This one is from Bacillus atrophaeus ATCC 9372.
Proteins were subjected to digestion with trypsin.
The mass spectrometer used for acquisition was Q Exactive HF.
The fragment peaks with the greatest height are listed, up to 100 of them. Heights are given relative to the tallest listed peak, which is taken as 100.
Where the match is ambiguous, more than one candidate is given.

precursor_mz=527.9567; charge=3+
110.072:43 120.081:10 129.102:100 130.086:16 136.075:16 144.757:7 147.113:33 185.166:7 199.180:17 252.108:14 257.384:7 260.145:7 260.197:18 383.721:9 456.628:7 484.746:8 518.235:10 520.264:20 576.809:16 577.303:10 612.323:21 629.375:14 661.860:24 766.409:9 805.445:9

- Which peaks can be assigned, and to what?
  110.072 immonium H
252.108 internal HGG
260.145 b2
383.721 y7++
484.746 y9++
520.264 y10++
576.809 y11++
612.323 y12++
629.375 y6
661.860 y13++

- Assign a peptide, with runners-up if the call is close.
  MKVAIASDHGGVQIR
Chance of being right: 0.99
Alternatives: none found